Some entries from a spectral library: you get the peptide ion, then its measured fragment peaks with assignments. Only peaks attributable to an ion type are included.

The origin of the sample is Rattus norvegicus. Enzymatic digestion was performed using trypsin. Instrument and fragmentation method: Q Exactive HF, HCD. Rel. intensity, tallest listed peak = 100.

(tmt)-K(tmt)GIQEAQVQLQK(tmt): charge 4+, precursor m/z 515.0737
101.071 35 imm(Q)
230.171 56 whole tag
376.276 98 y1
443.300 13 b4^2
487.310 26 y2-NH3
504.336 40 y2
507.823 39 b5^2
543.342 43 b6^2
607.369 100 b7^2
617.421 33 y3
656.904 21 b8^2
720.936 12 b9^2
728.455 11 y4-NH3
745.483 8 y4
Assignment confidence: 0.99